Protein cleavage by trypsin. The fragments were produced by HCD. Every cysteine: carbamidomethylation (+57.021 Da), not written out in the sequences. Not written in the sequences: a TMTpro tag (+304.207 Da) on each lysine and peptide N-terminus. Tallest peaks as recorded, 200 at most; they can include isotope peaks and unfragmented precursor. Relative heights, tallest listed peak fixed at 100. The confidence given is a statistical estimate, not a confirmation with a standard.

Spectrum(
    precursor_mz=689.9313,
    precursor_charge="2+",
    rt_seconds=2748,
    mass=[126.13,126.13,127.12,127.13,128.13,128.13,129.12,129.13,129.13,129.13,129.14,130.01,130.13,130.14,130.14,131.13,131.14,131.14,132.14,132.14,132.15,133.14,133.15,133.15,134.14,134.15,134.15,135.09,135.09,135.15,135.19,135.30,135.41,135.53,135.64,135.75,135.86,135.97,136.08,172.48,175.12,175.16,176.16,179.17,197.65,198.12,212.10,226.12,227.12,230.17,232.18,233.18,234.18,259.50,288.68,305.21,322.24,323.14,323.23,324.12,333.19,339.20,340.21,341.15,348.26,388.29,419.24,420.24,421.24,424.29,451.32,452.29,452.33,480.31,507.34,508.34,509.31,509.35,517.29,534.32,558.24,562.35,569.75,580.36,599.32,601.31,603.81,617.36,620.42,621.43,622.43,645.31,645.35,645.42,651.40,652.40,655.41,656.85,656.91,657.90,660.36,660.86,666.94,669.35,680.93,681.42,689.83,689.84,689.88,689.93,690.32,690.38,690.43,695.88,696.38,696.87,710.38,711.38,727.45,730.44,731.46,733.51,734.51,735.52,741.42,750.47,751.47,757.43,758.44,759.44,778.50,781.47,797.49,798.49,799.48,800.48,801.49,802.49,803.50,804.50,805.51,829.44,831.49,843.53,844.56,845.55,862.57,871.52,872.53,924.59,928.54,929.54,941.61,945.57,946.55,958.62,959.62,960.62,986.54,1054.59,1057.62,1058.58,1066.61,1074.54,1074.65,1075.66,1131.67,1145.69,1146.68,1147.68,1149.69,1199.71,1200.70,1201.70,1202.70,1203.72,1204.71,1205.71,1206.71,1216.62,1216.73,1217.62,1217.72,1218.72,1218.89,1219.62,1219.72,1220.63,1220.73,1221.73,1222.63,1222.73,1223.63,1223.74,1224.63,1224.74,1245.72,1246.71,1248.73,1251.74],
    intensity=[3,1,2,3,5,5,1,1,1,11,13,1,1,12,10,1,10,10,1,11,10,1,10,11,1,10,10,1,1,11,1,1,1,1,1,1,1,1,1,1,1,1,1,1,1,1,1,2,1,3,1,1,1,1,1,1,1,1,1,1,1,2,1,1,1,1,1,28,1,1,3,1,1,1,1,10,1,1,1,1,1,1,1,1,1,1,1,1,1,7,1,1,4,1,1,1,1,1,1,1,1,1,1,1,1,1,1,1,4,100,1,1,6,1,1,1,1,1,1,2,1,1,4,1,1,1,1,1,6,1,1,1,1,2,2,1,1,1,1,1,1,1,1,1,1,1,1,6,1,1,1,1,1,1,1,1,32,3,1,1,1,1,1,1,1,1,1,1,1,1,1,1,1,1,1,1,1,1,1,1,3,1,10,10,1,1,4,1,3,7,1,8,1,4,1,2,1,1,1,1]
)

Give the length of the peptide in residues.
The peptide has 7 residues.

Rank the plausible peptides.
DPQLLGK
Est. probability: 99%

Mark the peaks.
451.32 y1, 508.34 y2, 621.43 y3, 734.51 y4, 862.57 y5, 959.62 y6, 480.31 y6++, 420.24 b1, 517.29 b2, 645.35 b3, 758.44 b4, 871.52 b5, 928.54 b6, 845.55 y5-NH3, 617.36 a3, 730.44 a4, 843.53 a5, 680.93 p-H2O++, 681.42 p-NH3++, 689.93 p++, 198.12 int(PQ-CO), 226.12 int(PQ), 339.20 int(PQL), 452.29 int(PQLL), 305.21 tag ion, 126.13 reporter ion, 126.13 reporter ion, 127.12 reporter ion, 127.13 reporter ion, 128.13 reporter ion, 128.13 reporter ion, 129.13 reporter ion, 129.13 reporter ion, 129.13 reporter ion, 129.14 reporter ion, 130.13 reporter ion, 130.14 reporter ion, 130.14 reporter ion, 131.13 reporter ion, 131.14 reporter ion, 131.14 reporter ion, 132.14 reporter ion, 132.14 reporter ion, 132.15 reporter ion, 133.14 reporter ion, 133.15 reporter ion, 133.15 reporter ion, 134.14 reporter ion, 134.15 reporter ion, 134.15 reporter ion, 135.15 reporter ion, 227.12 int(PQ) M+1, 340.21 int(PQL) M+1, 421.24 b1 M+1, 452.33 y1 M+1, 509.35 y2 M+1, 622.43 y3 M+1, 690.43 p++ M+1, 735.52 y4 M+1, 759.44 b4 M+1, 872.53 b5 M+1, 929.54 b6 M+1, 960.62 y6 M+1

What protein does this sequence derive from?
Ankyrin repeat family A protein 2 (Ankra2, Q99PE2), residues 206 to 212; the same sequence is also encoded elsewhere (other genes: 1).

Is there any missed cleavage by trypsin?
It has none.